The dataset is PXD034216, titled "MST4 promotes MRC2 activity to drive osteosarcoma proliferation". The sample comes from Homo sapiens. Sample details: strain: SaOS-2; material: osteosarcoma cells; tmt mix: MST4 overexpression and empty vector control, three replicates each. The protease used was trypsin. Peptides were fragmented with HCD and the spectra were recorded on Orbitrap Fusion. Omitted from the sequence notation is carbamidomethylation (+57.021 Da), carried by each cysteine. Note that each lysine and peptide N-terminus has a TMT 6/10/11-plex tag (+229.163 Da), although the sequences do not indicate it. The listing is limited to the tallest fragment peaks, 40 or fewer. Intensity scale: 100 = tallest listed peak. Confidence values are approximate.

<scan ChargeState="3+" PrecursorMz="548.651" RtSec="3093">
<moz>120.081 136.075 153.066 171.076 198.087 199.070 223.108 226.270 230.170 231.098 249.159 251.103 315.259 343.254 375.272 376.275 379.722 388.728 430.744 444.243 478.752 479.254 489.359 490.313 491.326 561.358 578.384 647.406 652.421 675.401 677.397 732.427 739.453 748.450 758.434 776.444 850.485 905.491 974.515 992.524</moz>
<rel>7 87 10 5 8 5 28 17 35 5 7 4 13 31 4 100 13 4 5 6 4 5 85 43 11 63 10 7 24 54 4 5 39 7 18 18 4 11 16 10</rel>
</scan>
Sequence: IFANTESYLK, 99%
Modifications: only the fixed ones; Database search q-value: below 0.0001; Species: Homo sapiens; Precursor neutral mass: 1642.931 Da
Ions assigned:
| m/z | ion |
|---|---|
| 376.275 | y1 |
| 489.359 | y2 |
| 652.421 | y3 |
| 739.453 | y4 |
| 343.254 | b1 |
| 561.358 | b3 |
| 675.401 | b4 |
| 776.444 | b5 |
| 905.491 | b6 |
| 992.524 | b7 |
| 850.485 | y5-18 |
| 758.434 | b5-18 |
| 974.515 | b7-18 |
| 315.259 | a1 |
| 647.406 | a4 |
| 748.450 | a5 |
| 223.108 | SY-28 internal |
| 231.098 | TE internal |
| 251.103 | SY internal |
| 120.081 | imm. F |
| 136.075 | imm. Y |
| 230.170 | tag ion |